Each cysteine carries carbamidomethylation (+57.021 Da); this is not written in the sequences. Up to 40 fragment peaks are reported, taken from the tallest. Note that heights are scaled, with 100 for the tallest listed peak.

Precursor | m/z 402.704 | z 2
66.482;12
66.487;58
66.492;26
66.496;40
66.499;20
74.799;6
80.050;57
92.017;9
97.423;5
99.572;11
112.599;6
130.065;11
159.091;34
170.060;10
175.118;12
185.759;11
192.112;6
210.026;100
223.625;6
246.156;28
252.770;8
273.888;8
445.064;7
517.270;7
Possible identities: {"WTGVDAR": "probable, 95%"}
Modifications: none; Elemental formula: C35H53N11O11; Matched intensity: 16%; Backbone bonds with an ion: 3 of 6; Neutral mass: 803.393 Da; Residues whose order the peaks leave open: W1-T2, G3-D5
Peak assignments: y1 = 175.118 | y2 = 246.156 | y5 = 517.270 | imm. W = 159.091

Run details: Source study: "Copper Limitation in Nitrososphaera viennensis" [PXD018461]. The material is from Nitrososphaera viennensis EN76. Digestion: trypsin. Mass spectrometer: Q Exactive Plus. Fragment m/z values are singly charged equivalents where a charge could be assigned, and as recorded otherwise.